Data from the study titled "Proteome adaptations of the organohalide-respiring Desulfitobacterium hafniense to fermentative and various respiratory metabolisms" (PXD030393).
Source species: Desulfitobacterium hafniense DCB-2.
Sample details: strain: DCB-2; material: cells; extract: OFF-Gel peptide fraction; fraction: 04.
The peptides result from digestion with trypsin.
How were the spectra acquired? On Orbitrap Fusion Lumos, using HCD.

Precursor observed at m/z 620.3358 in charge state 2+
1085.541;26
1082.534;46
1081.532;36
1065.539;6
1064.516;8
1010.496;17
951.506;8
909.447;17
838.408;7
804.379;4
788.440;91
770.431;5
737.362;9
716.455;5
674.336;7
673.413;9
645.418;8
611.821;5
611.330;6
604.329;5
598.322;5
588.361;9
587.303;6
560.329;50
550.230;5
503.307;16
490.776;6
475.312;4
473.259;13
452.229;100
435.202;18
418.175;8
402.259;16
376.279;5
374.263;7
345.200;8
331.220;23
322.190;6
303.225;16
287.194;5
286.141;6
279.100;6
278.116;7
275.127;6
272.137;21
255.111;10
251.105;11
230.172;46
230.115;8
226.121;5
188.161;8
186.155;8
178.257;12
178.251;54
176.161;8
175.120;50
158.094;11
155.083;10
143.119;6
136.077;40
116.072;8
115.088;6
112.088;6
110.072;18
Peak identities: 112.088 is imm(R-NH3); 136.077 is imm(Y); 158.094 is y1-NH3; 175.120 is y1; 230.115 is int. ATG; 230.172 is intact tag; 251.105 is int. DY-CO; 272.137 is y2-NH3; 275.127 is y4-H2O++; 278.116 is int. YN; 279.100 is int. DY; 286.141 is int. GID; 303.225 is a1; 331.220 is b1; 374.263 is a2; 402.259 is b2; 435.202 is y3-NH3; 452.229 is y3; 475.312 is a3; 503.307 is b3; 550.230 is y4-NH3; 560.329 is b4; 611.330 is p-H2O++; 611.821 is p-NH3++; 645.418 is a5; 673.413 is b5; 737.362 is y6; 770.431 is b6-H2O; 788.440 is b6; 838.408 is y7; 909.447 is y8; 951.506 is b7
Proposed sequence: (+229.16)-TATGIDYNR (99%)
Modified residues: a TMT 6/10/11-plex tag on the N-terminus; Error: +9.1 ppm; Intensity explained: 63%; Backbone bonds with an ion: 8 of 8; Protein: DNA repair protein RadA (radA, B8G1T4); Residues: 318-326; Measured neutral mass: 1238.657 Da; Residues the ladder does not order: none